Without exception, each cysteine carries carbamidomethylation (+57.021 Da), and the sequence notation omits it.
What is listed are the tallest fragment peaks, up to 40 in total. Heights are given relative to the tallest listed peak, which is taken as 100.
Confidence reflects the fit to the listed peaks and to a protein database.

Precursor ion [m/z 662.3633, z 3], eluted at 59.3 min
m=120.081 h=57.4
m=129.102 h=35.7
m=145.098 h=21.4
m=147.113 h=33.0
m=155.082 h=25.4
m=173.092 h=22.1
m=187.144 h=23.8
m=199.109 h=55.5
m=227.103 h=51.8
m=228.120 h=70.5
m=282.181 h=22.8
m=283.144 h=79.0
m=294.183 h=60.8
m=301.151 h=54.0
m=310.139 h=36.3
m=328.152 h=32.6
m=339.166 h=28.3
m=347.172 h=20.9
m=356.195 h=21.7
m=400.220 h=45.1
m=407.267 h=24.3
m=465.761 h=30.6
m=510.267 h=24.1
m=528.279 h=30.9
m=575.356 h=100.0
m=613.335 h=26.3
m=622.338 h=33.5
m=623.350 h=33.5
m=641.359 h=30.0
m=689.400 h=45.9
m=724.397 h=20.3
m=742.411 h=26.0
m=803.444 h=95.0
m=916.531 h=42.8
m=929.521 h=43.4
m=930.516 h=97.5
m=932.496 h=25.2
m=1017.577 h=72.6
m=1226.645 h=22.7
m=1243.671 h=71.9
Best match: ATQVQITPETLNNPALFK - 99%
Mods: none
Intensity explained: 80%
Backbone bonds with an ion: 14 of 17
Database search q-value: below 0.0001
Protein: LemA hypothetical (lemA, Q57B67)
Residues: 89-106
Measured neutral mass: 1984.068 Da
Stretches of unproven order: A1-T2, P8-E9, P14-A15
Peak annotations:
- 575.36: y5
- 803.44: y7
- 283.14: b3-H2O
- 1017.58: y9
- 1243.67: y11
- 294.18: y2
- 120.08: imm F
- 199.11: TP internal
- 301.15: b3
- 227.10: PE internal
- 689.40: y6
- 400.22: b4
- 916.53: y8
- 310.14: TPE-H2O internal
- 129.10: y1-H2O
- 622.34: y11^2
- 623.35: b6-H2O
- 147.11: y1
- 328.15: TPE internal
- 528.28: b5
- 641.36: b6
- 613.34: y11-H2O^2
- 742.41: b7
- 155.08: b2-H2O
- 407.27: y3
- 510.27: b5-H2O
- 282.18: PAL internal
- 1226.65: y11-NH3
- 173.09: b2
- 356.20: QVQ internal
- 145.10: a2
- 724.40: b7-H2O

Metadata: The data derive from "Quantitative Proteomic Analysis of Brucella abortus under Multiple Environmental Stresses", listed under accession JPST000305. Taxonomy: Brucella abortus. Sample details: strain: 104-M; material: cells. Digestion protease: trypsin. Spectrometer: Q Exactive.